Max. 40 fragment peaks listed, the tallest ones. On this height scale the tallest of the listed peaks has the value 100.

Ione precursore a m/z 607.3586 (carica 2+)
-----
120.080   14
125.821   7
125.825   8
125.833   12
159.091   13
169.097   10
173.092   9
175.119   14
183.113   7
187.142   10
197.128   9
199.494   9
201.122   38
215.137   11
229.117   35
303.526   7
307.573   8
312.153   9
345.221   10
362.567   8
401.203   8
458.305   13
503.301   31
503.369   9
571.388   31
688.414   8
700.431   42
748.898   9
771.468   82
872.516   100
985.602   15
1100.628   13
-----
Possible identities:
- LDITAEILAVR	0.99
PTMs: none
Theoretical neutral mass: 1212.7078 Da
Error: -4.2 ppm
Matched intensity: 72%
Backbone bonds with an ion: 9 of 10
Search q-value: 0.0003
Source protein: BPI fold-containing family A member 1 (BPIFA1, Q9NP55)
Residues: 157-167
Species: Homo sapiens
Precursor neutral mass: 1212.703 Da
Annotation: 173.092 [internal TA], 175.119 [y(1)], 187.142 [internal IT-CO], 197.128 [internal IT-H2O], 201.122 [a(2)], 215.137 [internal IT], 229.117 [b(2)], 345.221 [y(3)], 401.203 [internal DITA], 458.305 [y(4)], 571.388 [y(5)], 700.431 [y(6)], 771.468 [y(7)], 872.516 [y(8)], 985.602 [y(9)], 1100.628 [y(10)]

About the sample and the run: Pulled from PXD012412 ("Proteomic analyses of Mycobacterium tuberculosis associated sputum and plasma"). Species listed for the study: Mycobacterium tuberculosis and Homo sapiens. Proteomic survey of sputum and blood plasma from people with active tuberculosis, latent tuberculosis and healthy individuals, aiming to find biomarkers that distinguish infection outcomes. Proteins digested by filter-aided sample preparation (FASP) with trypsin; shotgun LC-MS/MS on an Ultimate 3000 nano-LC coupled to a Q Exactive mass spectrometer, data-dependent acquisition. Sample conditions: extract: FASP tryptic digest. The digest was prepared with trypsin. Note that the data were acquired on Q Exactive with HCD fragmentation.